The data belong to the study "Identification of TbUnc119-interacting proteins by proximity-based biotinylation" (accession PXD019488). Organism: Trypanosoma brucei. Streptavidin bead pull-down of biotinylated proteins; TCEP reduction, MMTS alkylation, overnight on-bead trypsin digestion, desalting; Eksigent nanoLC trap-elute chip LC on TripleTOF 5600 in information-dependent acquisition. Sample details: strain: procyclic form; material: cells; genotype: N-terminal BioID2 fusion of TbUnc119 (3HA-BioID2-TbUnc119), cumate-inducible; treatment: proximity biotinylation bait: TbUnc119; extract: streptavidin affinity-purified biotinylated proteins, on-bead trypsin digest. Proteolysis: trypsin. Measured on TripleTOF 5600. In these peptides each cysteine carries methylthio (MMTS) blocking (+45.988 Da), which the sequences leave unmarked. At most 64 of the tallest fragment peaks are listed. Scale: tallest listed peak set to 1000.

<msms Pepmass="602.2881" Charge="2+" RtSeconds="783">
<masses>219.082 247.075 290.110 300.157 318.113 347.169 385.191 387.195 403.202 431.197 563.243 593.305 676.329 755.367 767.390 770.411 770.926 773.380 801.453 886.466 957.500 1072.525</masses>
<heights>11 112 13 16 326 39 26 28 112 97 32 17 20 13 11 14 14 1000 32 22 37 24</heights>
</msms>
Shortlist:
1. MDAIPITDGDR [99%]
Modified residues: none; Formula: C49H82N14O19S; Theoretical neutral mass: 1202.5601 Da; Explained intensity: 94%; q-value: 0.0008; Observed mass: 1202.562 Da
Ions assigned: {"773.380": "y7", "318.113": "b3", "403.202": "a4", "247.075": "b2", "431.197": "b4", "347.169": "y3", "957.500": "y9", "563.243": "y5", "387.195": "y7^2", "1072.525": "y10", "886.466": "y8", "676.329": "y6", "300.157": "internal DAI", "755.367": "y7-18", "219.082": "a2"}